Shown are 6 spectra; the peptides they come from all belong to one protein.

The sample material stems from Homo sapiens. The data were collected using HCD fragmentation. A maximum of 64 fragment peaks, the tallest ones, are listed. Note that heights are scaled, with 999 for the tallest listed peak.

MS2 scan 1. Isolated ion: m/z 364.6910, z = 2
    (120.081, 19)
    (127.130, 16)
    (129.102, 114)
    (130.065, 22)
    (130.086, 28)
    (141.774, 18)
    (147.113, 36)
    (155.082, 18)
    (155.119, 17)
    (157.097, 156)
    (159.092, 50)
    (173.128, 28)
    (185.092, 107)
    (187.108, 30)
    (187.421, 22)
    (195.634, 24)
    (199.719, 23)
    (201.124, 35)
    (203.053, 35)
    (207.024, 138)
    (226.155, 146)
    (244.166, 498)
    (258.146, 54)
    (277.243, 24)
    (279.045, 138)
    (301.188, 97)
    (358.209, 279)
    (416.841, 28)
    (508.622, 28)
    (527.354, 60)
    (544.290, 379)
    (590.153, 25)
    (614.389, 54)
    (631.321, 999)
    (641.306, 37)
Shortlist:
* PSWGGPK	99%
Peak annotations:
147.113: y1
244.166: y2
301.188: y3
358.209: y4
544.290: y5
631.321: y6
185.092: b2
129.102: y1-H2O
130.086: y1-NH3
226.155: y2-H2O
157.097: a2
155.082: int. GP
159.092: imm. W

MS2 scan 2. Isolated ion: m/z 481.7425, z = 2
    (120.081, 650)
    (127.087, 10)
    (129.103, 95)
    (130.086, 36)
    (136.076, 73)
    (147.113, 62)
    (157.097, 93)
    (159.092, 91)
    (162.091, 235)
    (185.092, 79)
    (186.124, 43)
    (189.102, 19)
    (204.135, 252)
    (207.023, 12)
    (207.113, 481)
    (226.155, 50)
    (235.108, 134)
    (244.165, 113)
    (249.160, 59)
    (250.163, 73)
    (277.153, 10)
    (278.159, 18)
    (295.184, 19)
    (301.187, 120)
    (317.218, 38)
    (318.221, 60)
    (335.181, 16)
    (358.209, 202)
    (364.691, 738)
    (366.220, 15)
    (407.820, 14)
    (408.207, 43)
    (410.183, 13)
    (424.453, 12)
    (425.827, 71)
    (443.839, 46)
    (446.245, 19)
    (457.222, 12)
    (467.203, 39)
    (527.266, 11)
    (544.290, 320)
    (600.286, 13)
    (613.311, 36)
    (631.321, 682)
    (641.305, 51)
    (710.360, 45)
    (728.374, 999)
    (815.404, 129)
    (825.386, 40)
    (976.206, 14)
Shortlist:
* FSPSWGGPK	99%
Peak annotations:
147.113: y1
244.165: y2
301.187: y3
358.209: y4
544.290: y5
631.321: y6
728.374: y7
364.691: y7^2
815.404: y8
408.207: y8^2
235.108: b2
129.103: y1-H2O
130.086: y1-NH3
226.155: y2-H2O
527.266: y5-NH3
613.311: y6-H2O
710.360: y7-H2O
207.113: a2
157.097: int. SP-CO
185.092: int. SP
120.081: imm. F
159.092: imm. W

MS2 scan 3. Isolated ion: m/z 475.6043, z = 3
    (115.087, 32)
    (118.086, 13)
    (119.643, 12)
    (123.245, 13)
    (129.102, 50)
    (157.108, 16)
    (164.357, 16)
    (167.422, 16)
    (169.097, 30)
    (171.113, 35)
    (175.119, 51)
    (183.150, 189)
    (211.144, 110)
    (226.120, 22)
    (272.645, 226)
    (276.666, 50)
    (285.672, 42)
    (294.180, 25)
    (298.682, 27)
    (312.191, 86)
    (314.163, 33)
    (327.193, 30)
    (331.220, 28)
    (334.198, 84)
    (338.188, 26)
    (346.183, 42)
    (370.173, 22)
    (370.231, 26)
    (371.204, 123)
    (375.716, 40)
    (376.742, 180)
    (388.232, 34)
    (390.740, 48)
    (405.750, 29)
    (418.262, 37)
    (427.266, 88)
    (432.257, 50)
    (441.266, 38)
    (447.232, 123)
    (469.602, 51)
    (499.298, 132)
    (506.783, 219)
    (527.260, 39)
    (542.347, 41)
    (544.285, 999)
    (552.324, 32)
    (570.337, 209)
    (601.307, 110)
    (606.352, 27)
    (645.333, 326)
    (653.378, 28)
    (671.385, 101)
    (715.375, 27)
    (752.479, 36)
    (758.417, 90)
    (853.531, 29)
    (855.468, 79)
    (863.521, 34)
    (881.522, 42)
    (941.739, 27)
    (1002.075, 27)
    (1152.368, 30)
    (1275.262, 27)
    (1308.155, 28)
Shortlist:
* RVDKAPLTPTGNR	99%
Peak annotations:
175.119: y1
346.183: y3
447.232: y4
544.285: y5
272.645: y5^2
645.333: y6
758.417: y7
855.468: y8
371.204: b3
499.298: b4
570.337: b5
285.672: b5^2
334.198: b6^2
390.740: b7^2
881.522: b8
441.266: b8^2
157.108: y1-H2O
527.260: y5-NH3
314.163: y6-H2O^2
552.324: b5-H2O
276.666: b5-H2O^2
432.257: b8-H2O^2
853.531: a8
469.602: p-H2O^3
169.097: int. AP
183.150: int. PL-CO
211.144: int. PL
294.180: int. PLT-H2O
312.191: int. PLT
370.173: int. PTGN

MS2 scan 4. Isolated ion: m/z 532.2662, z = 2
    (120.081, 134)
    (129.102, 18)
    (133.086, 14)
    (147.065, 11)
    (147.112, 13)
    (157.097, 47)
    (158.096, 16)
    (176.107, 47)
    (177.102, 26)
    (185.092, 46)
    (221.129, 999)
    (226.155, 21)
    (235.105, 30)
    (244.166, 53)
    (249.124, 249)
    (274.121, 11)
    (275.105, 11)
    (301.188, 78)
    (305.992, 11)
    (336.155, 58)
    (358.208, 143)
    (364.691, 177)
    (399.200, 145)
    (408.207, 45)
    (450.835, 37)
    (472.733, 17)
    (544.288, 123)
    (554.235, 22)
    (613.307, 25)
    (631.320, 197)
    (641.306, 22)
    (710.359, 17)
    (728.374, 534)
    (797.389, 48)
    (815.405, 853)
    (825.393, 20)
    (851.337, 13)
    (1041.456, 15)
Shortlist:
* TFSPSWGGPK	99%
Peak annotations:
147.112: y1
244.166: y2
301.188: y3
358.208: y4
544.288: y5
631.320: y6
728.374: y7
364.691: y7^2
815.405: y8
408.207: y8^2
249.124: b2
336.155: b3
129.102: y1-H2O
226.155: y2-H2O
613.307: y6-H2O
710.359: y7-H2O
797.389: y8-H2O
399.200: y8-H2O^2
472.733: y9-H2O^2
221.129: a2
157.097: int. SP-CO
185.092: int. SP
274.121: int. SW
120.081: imm. F

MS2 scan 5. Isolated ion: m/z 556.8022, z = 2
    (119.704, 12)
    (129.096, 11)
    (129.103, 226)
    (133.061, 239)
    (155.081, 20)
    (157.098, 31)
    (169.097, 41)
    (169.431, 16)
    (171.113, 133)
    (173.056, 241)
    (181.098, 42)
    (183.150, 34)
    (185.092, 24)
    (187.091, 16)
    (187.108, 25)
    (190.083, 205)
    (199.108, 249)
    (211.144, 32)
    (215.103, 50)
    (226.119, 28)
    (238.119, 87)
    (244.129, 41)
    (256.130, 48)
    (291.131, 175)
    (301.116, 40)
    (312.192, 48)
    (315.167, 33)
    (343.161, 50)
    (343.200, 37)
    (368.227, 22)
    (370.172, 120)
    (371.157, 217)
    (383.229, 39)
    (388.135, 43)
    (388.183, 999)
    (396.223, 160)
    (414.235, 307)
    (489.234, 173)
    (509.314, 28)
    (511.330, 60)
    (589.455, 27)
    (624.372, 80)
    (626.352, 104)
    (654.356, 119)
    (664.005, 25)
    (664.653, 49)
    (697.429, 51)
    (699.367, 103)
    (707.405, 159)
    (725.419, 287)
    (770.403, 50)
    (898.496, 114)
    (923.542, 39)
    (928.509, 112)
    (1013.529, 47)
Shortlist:
* VDKAPLTPTGN	99%
Peak annotations:
133.061: y1
190.083: y2
291.131: y3
388.183: y4
489.234: y5
699.367: y7
770.403: y8
898.496: y9
1013.529: y10
215.103: b2
343.200: b3
414.235: b4
624.372: b6
725.419: b7
173.056: y2-NH3
370.172: y4-H2O
371.157: y4-NH3
396.223: b4-H2O
707.405: b7-H2O
187.108: a2
697.429: a7
169.097: int. AP
171.113: int. TP-CO
181.098: int. TP-H2O
183.150: int. PL-CO
199.108: int. TP
211.144: int. PL
238.119: int. PTG-H2O
244.129: int. DK
256.130: int. PTG
312.192: int. PLT
315.167: int. DKA
383.229: int. APLT

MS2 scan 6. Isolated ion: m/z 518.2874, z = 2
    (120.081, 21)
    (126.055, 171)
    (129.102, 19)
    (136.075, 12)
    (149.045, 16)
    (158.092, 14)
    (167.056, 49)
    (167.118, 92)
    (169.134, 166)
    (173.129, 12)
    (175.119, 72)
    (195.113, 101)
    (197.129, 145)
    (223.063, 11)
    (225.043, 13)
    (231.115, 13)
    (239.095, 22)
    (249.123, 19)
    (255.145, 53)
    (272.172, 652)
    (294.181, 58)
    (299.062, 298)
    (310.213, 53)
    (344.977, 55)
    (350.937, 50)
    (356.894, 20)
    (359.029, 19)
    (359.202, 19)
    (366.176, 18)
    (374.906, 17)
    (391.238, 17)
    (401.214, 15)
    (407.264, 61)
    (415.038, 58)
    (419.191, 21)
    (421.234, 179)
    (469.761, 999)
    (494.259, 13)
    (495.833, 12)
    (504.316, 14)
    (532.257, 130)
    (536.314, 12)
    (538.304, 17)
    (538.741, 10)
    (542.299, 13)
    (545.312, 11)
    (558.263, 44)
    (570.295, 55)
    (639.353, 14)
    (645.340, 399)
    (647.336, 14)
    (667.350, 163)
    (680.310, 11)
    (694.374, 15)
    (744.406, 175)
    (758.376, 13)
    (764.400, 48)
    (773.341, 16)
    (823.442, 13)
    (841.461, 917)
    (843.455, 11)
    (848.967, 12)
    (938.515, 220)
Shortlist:
* PPPVLMEPR	99%
Peak annotations:
175.119: y1
272.172: y2
401.214: y3
532.257: y4
645.340: y5
744.406: y6
841.461: y7
421.234: y7^2
938.515: y8
469.761: y8^2
195.113: b2
391.238: b4
504.316: b5
764.400: b7
158.092: y1-NH3
255.145: y2-NH3
823.442: y7-H2O
167.118: a2
169.134: int. PV-CO
197.129: int. PV
294.181: int. PPV
310.213: int. PVL
407.264: int. PPVL
538.304: int. PPVLM
570.295: int. PVLME
667.350: int. PPVLME

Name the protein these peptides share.
Transcription factor 19 (TCF19, Q9Y242).

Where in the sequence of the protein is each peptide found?
TFSPSWGGPK (191-200), FSPSWGGPK (192-200), PSWGGPK (194-200), PPPVLMEPR (244-252), RVDKAPLTPTGNR (256-268), VDKAPLTPTGN (257-267).

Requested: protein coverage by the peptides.
32 of 345 residues; coverage 9%.